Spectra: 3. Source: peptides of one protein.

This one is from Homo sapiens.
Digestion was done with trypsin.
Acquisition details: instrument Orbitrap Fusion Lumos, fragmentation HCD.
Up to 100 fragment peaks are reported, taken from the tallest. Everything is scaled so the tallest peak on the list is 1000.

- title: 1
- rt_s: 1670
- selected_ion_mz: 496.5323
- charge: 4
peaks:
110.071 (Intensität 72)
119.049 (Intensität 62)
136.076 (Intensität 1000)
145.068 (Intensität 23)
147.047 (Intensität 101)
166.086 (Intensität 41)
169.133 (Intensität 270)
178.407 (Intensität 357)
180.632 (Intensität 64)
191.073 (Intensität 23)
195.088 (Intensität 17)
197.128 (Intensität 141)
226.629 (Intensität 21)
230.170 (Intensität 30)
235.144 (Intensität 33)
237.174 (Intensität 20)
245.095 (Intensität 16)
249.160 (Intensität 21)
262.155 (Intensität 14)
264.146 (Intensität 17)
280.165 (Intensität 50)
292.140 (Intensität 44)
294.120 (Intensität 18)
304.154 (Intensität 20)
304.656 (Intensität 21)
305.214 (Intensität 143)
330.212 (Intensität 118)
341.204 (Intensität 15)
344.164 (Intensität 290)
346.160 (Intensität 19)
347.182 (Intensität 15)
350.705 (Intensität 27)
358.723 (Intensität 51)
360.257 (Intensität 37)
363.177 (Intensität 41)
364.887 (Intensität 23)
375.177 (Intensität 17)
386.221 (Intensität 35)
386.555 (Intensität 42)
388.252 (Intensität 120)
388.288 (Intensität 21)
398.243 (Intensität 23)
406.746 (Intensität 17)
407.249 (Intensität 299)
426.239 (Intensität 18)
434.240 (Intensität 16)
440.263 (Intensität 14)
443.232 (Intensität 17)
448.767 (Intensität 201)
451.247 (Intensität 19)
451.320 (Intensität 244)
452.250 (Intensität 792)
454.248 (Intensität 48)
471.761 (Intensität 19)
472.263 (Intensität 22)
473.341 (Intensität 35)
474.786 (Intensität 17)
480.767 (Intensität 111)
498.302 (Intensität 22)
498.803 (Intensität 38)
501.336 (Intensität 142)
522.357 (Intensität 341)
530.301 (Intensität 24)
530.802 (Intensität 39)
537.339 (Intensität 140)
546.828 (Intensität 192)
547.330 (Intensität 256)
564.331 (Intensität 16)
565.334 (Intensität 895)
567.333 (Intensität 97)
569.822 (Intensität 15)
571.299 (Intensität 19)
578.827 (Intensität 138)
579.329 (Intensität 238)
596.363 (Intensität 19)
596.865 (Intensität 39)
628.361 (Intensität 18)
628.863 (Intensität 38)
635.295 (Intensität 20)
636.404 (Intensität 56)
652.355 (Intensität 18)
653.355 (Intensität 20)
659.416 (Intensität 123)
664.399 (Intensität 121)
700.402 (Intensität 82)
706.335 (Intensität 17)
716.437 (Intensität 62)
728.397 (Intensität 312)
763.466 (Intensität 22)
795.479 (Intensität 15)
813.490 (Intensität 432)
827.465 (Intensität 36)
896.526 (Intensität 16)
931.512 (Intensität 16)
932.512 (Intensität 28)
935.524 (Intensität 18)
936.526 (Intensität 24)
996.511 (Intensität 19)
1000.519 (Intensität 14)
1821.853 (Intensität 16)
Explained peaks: y1 = 451.320 | y2 = 522.357 | y3 = 659.416 | y3++ = 330.212 | y4 = 716.437 | y4++ = 358.723 | y5 = 813.490 | y5++ = 407.249 | y6++ = 480.767 | y7++ = 530.301 | y8++ = 578.827 | y8+++ = 386.221 | y9++ = 628.361 | b1 = 452.250 | b2 = 565.334 | b3 = 728.397 | b4 = 827.465 | y6-CH4SO = 896.526 | y6-CH4SO++ = 448.767 | y7-CH4SO++ = 498.302 | y8-CH4SO++ = 546.828 | y9-CH4SO++ = 596.363 | b2-CH4SO = 501.336 | b3-CH4SO = 664.399 | b4-CH4SO = 763.466 | a2 = 537.339 | a3 = 700.402 | internal VP-CO = 169.133 | internal GH = 195.088 | internal VP = 197.128 | internal M[Oxidation]P = 245.095 | internal PGH = 292.140 | internal PVM[Oxidation] = 344.164 | internal PGHA = 363.177 | internal VPVM[Oxidation] = 443.232 | internal PVM[Oxidation]PGH = 635.295 | imm H = 110.071 | imm Y = 136.076 | whole tag = 305.214 | y8+++ isotope = 386.555 | y8-CH4SO++ isotope = 547.330
Proposed peptides:
  [TMTpro]-M[Oxidation]LYVPVM[Oxidation]PGHAK[TMTpro]: 99%

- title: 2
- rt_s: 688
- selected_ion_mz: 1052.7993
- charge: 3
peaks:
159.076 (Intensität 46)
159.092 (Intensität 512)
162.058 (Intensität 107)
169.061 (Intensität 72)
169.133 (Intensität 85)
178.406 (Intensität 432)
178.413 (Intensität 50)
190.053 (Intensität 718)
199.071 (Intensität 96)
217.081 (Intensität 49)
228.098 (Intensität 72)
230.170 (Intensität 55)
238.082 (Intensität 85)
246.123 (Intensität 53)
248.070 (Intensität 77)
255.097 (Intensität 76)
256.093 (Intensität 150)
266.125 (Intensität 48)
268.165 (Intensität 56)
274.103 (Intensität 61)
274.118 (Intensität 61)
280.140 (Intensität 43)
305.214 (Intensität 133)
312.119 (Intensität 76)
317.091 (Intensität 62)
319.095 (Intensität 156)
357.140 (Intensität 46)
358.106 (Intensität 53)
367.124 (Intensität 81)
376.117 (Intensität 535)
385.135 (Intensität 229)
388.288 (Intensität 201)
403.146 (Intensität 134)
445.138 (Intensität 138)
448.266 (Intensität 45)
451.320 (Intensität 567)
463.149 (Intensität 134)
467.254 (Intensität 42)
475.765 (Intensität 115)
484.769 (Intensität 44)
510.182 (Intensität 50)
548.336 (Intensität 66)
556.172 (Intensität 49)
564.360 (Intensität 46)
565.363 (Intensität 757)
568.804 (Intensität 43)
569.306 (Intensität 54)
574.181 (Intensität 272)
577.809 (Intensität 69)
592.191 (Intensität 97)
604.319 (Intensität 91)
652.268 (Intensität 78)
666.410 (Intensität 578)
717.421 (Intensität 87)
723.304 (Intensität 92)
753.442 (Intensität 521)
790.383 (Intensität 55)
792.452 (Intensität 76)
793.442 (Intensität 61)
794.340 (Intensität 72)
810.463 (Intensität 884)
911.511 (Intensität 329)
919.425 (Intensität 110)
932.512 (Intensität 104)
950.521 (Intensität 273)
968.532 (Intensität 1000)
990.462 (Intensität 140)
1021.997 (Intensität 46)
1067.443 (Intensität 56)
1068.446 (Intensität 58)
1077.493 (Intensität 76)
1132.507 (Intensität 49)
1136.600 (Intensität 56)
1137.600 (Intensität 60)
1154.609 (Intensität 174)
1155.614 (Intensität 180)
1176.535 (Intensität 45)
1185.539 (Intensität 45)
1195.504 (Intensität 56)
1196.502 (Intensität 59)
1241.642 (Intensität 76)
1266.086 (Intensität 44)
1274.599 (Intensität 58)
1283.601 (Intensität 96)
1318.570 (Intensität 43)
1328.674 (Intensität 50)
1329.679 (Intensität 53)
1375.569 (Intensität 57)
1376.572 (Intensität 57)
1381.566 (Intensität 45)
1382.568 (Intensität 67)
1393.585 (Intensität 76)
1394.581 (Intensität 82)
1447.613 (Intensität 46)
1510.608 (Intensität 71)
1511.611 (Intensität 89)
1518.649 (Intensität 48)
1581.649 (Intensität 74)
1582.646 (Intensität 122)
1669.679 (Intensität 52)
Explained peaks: y1 = 451.320 | y2 = 565.363 | y3 = 666.410 | y4 = 753.442 | y5 = 810.463 | y6 = 911.511 | y7 = 968.532 | y7++ = 484.769 | y8 = 1154.609 | y8++ = 577.809 | y9 = 1241.642 | y10 = 1328.674 | b1 = 190.053 | b2 = 319.095 | b3 = 376.117 | b4 = 463.149 | b5 = 592.191 | b10 = 1067.443 | b11 = 1195.504 | b13 = 1381.566 | b14 = 1510.608 | b15 = 1581.649 | y2-NH3 = 548.336 | y5-H2O = 792.452 | y5-NH3 = 793.442 | y7-H2O = 950.521 | y7-H2O++ = 475.765 | y8-H2O = 1136.600 | y8-H2O++ = 568.804 | y20-NH3++ = 1176.535 | b2-CH4SO = 255.097 | b3-CH4SO = 312.119 | b3-H2O = 358.106 | b4-H2O = 445.138 | b5-H2O = 574.181 | a1 = 162.058 | internal AS = 159.076 | internal SE-H2O = 199.071 | internal SE = 217.081 | internal SW-CO = 246.123 | internal SC[Carbamidomethyl] = 248.070 | internal EGS-H2O = 256.093 | internal HQ = 266.125 | internal PVA = 268.165 | internal EGS = 274.103 | internal SW = 274.118 | internal AAH = 280.140 | internal EGSE = 403.146 | internal PVAAHQ = 604.319 | imm W = 159.092 | whole tag = 305.214 | y8-H2O++ isotope = 569.306 | b10 isotope = 1068.446 | y8-H2O isotope = 1137.600 | y8 isotope = 1155.614 | b11 isotope = 1196.502 | y10 isotope = 1329.679 | b13 isotope = 1382.568 | b14 isotope = 1511.611 | b15 isotope = 1582.646
Proposed peptides:
  [Acetyl]-M[Oxidation]EGSEPVAAHQGEEASC[Carbamidomethyl]SSWGTGSTNK[TMTpro]: 99%

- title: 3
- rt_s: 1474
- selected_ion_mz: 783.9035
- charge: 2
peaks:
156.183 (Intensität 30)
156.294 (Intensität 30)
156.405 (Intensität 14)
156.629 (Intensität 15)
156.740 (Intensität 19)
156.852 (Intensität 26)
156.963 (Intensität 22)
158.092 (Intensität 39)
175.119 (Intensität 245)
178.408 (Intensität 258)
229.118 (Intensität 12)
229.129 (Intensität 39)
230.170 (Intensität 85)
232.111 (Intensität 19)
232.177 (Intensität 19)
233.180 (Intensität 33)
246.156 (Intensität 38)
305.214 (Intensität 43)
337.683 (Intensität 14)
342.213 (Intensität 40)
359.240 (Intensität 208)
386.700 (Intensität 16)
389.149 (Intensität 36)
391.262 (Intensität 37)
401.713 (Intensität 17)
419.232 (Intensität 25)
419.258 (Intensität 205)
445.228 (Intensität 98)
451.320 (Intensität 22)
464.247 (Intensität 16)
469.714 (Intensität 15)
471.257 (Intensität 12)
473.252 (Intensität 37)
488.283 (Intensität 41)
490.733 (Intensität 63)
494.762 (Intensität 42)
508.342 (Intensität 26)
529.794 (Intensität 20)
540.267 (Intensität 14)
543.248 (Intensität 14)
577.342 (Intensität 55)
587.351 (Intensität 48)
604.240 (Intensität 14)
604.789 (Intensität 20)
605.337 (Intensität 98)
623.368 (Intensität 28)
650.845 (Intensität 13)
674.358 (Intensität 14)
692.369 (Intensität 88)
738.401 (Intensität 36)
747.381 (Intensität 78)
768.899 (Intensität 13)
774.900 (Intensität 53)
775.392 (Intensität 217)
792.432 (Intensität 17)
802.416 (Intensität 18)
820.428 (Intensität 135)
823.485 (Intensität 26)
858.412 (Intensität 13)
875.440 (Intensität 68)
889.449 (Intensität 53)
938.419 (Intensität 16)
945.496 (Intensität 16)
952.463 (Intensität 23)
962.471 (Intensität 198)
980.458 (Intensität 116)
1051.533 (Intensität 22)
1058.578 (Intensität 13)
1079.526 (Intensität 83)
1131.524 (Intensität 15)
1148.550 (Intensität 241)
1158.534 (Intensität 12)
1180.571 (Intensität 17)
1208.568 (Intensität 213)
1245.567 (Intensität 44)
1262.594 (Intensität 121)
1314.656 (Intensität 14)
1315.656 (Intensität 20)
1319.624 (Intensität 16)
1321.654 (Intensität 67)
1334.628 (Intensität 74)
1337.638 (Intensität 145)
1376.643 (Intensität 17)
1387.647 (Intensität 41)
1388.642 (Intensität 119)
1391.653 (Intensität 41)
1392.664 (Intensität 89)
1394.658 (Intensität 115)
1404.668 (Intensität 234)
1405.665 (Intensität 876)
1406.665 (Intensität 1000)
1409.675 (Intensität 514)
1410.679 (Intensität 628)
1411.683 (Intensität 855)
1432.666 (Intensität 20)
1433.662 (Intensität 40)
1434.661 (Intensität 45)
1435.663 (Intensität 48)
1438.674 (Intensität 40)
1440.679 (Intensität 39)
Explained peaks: y1 = 175.119 | y2 = 246.156 | y3 = 359.240 | y4 = 488.283 | y5 = 587.351 | y6 = 747.381 | y7 = 875.440 | y8 = 962.471 | y9 = 1148.550 | b1 = 419.258 | b2 = 605.337 | b3 = 692.369 | b4 = 820.428 | b5 = 980.458 | b6 = 1079.526 | b7 = 1208.568 | b8 = 1321.654 | y1-NH3 = 158.092 | y2-NH3 = 229.129 | y3-NH3 = 342.213 | y4-NH3 = 471.257 | y7-NH3 = 858.412 | y9-NH3 = 1131.524 | b3-H2O = 674.358 | b4-H2O = 802.416 | a1 = 391.262 | a2 = 577.342 | a4 = 792.432 | a5 = 952.463 | a6 = 1051.533 | a7 = 1180.571 | precursor-H2O++ = 774.900 | precursor-NH3++ = 775.392 | internal C[Carbamidomethyl]VE = 389.149 | whole tag = 305.214
Proposed peptides:
  [TMTpro]-NWSQC[Carbamidomethyl]VELAR: 99%

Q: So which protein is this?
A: Ubiquitin-like modifier-activating enzyme 6 (UBA6, A0AVT1).

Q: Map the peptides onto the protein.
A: MEGSEPVAAHQGEEASCSSWGTGSTNK (1-27), NWSQCVELAR (695-704), MLYVPVMPGHAK (992-1003).

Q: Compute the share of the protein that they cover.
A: 49 of 1052 residues, which is 5%.